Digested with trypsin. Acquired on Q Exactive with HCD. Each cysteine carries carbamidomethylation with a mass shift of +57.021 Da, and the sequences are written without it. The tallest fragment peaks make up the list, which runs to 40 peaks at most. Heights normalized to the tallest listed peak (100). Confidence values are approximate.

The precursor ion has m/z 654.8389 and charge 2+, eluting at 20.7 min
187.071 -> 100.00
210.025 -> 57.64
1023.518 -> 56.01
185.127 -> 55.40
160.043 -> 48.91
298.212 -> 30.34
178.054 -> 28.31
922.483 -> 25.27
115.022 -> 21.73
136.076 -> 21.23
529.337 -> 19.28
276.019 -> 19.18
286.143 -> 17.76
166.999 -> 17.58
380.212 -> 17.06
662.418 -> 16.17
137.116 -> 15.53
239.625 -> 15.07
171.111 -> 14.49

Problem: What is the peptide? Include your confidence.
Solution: {"DAVTYTEHAK(+8.01)R(+10.01)": "99%"}

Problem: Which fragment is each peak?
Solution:
| m/z | ion |
|---|---|
| 136.076 | Imm-Y |
| 171.111 | int. AV |
| 185.127 | y1 |
| 187.071 | b2 |
| 286.143 | b3 |
| 380.212 | y6++ |
| 529.337 | y4 |
| 922.483 | y7 |
| 1023.518 | y8 |

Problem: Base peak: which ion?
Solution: mz=187.071; ion=b2; description=the first 2 residues (DA), charge 1+